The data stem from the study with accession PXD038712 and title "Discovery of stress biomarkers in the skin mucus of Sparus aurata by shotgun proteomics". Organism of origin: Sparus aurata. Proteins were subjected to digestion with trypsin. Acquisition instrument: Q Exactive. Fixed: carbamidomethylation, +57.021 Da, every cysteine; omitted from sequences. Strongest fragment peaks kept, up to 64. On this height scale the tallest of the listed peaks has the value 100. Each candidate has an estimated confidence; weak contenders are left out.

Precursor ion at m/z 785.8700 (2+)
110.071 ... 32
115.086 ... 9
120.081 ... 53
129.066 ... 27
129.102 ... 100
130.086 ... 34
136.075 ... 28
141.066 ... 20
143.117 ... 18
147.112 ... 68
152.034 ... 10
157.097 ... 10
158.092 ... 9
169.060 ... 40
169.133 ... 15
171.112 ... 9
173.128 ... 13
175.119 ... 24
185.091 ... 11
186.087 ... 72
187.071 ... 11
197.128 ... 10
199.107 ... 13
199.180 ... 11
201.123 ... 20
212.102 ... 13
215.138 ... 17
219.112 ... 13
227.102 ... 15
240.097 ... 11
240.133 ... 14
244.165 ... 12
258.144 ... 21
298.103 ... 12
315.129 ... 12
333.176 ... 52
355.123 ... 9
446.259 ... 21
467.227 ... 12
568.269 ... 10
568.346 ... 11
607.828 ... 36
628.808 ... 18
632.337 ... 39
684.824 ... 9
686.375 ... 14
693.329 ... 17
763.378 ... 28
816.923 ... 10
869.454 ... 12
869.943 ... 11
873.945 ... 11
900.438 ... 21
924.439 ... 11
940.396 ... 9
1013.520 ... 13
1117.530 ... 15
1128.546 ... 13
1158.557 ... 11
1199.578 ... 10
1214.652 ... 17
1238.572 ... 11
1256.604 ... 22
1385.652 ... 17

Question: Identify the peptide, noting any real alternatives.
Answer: GQEGADLHMWIGEK [99%]

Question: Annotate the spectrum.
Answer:
129.102: y1-H2O
186.087: b2
147.112: y1
333.176: y3
169.060: b2-NH3
632.337: y5
130.086: y1-NH3
110.071: immonium H
763.378: y6
129.066: internal-GA
1256.604: y11
258.144: y2-H2O
446.259: y4
900.438: y7
143.117: internal-IG-CO
628.808: y11++
693.329: y12++
1385.652: y12
1128.546: y9
1013.520: y8
298.103: b3-NH3
315.129: b3
187.071: internal-EG
1199.578: y10
568.269: internal-LHMW
355.123: b4-NH3
158.092: a2
171.112: internal-IG